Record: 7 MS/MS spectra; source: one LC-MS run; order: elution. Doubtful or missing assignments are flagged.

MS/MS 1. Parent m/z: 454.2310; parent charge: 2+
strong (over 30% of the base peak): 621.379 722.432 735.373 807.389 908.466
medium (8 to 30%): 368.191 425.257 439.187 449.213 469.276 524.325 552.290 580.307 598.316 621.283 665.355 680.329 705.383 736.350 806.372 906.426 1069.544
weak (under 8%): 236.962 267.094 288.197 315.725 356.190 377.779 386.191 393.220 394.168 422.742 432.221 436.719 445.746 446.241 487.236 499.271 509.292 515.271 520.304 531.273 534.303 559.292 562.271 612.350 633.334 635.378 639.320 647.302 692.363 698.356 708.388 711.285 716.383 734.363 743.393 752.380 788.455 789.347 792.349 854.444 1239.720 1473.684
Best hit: TAHELSLH
Chance of being right: 0.90
Modified residues: none
Protein's organism: Periconia digitata
Residues whose order the peaks leave open: T1-A2, S6-L7
Interpreted peaks:
735.373 y6
621.283 b6-H2O
598.316 y5
580.307 y5-H2O
368.191 y6++
469.276 y4
439.187 b4
752.380 b7
356.190 y3

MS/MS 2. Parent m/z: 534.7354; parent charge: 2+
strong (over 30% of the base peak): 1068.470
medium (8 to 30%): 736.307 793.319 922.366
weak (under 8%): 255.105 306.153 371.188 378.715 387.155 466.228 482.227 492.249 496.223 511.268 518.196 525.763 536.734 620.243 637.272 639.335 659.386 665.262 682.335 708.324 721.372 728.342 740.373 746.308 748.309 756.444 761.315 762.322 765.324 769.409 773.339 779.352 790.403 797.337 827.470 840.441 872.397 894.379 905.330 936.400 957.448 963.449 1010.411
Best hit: RDDMFAGEK
Chance of being right: 0.99
Modified residues: none
Protein's organism: Periconia digitata
Residues whose order the peaks leave open: R1-D2
Interpreted peaks:
1068.470 prec
793.319 b7
922.366 b8
736.307 b6
665.262 b5
637.272 a5
905.330 b8-NH3
518.196 b4
765.324 a7
797.337 y7
387.155 b3
255.105 b2-NH3

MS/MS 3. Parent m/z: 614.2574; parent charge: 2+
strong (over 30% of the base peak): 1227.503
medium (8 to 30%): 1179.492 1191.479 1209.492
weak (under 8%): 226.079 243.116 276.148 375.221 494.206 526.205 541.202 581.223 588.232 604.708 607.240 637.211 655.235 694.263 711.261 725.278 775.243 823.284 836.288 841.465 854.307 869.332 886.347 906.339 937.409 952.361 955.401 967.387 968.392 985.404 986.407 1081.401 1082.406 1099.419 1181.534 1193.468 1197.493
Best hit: NQVLESEVEK plus an iron(III) ion in place of three protons (+52.911 Da), site not determined
Chance of being right: 0.40
Interpreted peaks:
1227.503 prec
952.361 b8
637.211 b5
886.347 y7
1081.401 b9
968.392 y8-NH3
375.221 y3
967.387 y8-H2O
985.404 y8
226.079 b2-NH3

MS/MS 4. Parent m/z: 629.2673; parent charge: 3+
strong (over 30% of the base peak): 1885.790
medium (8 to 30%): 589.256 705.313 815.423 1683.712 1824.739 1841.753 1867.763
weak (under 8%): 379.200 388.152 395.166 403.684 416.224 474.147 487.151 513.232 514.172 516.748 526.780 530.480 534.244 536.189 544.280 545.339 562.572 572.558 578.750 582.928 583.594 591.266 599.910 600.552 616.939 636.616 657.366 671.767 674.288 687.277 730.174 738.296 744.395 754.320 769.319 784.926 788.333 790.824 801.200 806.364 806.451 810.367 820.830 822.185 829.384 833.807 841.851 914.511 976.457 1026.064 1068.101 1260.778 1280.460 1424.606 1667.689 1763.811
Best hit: TTFDETSHVASIQPGSR with an iron(III) ion in place of three protons (+52.911 Da); the site is not settled
Chance of being right: 0.40
Interpreted peaks:
1885.790 prec
1683.712 y15
815.423 y8
914.511 y9
544.280 y5
416.224 y4
744.395 y7
671.767 b12++
657.366 y6
536.189 b9++

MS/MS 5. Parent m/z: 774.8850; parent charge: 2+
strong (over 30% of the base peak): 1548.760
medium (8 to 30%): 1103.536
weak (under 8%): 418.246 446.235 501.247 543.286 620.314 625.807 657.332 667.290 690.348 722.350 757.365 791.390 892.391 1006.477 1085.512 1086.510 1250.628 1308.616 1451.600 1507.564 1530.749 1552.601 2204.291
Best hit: LGAGFPNTTAGSSVNR
Chance of being right: 0.90
Modified residues: none
Protein's organism: Periconia digitata
Residues whose order the peaks leave open: L1-G4, A10-R16
Interpreted peaks:
1548.760 prec
1103.536 y11
446.235 b5
1086.510 y11-NH3
690.348 y7
791.390 y8
1006.477 y10
1085.512 y11-H2O
543.286 b6
625.807 y12++
1250.628 y12
657.332 b7

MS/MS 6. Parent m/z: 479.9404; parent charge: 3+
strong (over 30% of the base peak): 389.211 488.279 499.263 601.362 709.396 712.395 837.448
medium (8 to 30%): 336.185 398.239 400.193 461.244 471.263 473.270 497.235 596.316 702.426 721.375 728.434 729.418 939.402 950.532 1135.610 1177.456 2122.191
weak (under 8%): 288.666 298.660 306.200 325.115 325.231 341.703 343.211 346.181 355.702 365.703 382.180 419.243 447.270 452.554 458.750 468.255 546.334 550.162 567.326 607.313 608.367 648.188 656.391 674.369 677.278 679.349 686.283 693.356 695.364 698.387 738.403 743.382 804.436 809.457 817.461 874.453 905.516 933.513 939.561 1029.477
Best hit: YVHVPLQLVGQGK
Chance of being right: 0.99
Modified residues: none
Protein's organism: Periconia digitata
Residues whose order the peaks leave open: Y1-H3, G10-K13
Interpreted peaks:
601.362 y6
488.279 y5
499.263 b4
709.396 b6
712.395 y7-NH3
837.448 b7
389.211 y4
596.316 b5
950.532 b8
729.418 y7
400.193 b3
398.239 int(QLVG)
939.561 y9
933.513 b8-NH3
447.270 int(HVPL)
809.457 a7
298.660 b5++
382.180 b3-H2O
608.367 int(PLQLVG)

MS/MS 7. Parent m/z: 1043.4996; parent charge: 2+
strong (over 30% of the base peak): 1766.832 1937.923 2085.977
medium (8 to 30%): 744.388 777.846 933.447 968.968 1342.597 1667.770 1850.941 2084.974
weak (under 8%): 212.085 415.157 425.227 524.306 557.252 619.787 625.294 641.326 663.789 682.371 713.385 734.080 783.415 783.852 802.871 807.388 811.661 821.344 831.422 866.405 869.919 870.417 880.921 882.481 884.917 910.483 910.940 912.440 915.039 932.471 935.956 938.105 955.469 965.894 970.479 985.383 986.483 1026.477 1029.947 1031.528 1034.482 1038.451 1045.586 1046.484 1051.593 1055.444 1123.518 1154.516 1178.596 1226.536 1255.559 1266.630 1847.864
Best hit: NDANPATHSFVTSPDLVVAM
Chance of being right: 0.99
Modified residues: none
Protein's organism: Periconia digitata
Residues whose order the peaks leave open: D2-N4, P5-H8, P14-D15
Interpreted peaks:
1766.832 b17
2085.977 prec
933.447 b18++
744.388 y7
1667.770 b16
968.968 b19++
1342.597 b13
777.846 b15++
1034.482 prec-H2O++
1847.864 b18-H2O
524.306 int(PDLVV)
831.422 y8
1154.516 b11
821.344 b8
986.483 y19++
619.787 b12-NH3++
1178.596 y11
1055.444 b10
415.157 b4
932.471 y9
1031.528 y10
1255.559 b12
884.917 y17-NH3++

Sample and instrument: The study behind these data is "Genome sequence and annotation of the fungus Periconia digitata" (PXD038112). Sample: Periconia digitata. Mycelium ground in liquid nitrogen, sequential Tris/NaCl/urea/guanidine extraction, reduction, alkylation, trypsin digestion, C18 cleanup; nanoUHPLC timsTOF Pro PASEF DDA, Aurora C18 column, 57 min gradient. Sample details: strain: Y3 (CNCM I-4278); material: mycelium. Proteins were cut into peptides with trypsin. Instrument used: timsTOF Pro.